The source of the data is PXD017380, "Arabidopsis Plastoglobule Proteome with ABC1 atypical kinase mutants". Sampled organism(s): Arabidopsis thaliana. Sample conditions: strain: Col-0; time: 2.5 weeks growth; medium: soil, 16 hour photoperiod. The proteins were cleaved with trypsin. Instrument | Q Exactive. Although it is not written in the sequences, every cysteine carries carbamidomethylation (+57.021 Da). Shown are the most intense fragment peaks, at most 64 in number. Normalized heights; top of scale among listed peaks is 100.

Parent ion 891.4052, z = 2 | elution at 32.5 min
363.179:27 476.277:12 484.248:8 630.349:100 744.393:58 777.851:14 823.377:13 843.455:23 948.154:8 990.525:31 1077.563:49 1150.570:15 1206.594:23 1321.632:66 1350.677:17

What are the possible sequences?
ASGNMDESFVNPGISEK (prob. 99%)

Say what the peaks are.
y4 = 476.28, y6 = 630.35, y7 = 744.39, y8 = 843.46, y9 = 990.53, y10 = 1077.56, y11 = 1206.59, y12 = 1321.63

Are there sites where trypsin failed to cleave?
No.

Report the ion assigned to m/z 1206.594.
The signal at m/z 1206.594 is annotated y11: the last 11 residues (ESFVNPGISEK), charge 1+.